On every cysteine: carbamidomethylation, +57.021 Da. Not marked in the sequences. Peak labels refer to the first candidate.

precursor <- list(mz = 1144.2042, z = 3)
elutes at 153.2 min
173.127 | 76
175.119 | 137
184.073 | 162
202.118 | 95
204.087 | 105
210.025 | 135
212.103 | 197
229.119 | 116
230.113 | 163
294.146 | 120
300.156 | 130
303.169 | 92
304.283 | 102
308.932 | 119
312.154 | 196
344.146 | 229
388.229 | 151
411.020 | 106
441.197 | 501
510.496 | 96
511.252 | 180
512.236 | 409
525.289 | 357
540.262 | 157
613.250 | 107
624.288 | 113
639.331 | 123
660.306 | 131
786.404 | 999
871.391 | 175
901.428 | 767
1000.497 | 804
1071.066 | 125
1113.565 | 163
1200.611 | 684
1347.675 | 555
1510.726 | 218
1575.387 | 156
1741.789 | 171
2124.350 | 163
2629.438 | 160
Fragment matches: 175.119 is y1, 202.118 is a2, 212.103 is b2-18, 229.119 is VE internal, 230.113 is b2, 300.156 is VEA internal, 312.154 is b3-17, 344.146 is LDD internal, 388.229 is y3, 441.197 is b4-17, 511.252 is b5-18, 512.236 is b5-17, 525.289 is y4, 639.331 is y5, 660.306 is b6, 786.404 is y6, 871.391 is b8-18, 901.428 is y7, 1000.497 is y8, 1113.565 is y9, 1200.611 is y10, 1347.675 is y11, 1510.726 is y12
First choice: QTVEAMQTILDDLTMDDYFSIVDFNHNVR (confidence 0.90)
Chemical formula: C149H228N38O51S2
Monoisotopic mass: 3429.5857 Da
Precursor error: +1.5 ppm
Matched intensity: 77%
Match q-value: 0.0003
Observed mass: 3429.591 Da

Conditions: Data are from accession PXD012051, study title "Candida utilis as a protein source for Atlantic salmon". The sample derives from Salmo salar. Conditions of this sample: material: blood plasma. Cleaved with trypsin. Measured on Q Exactive.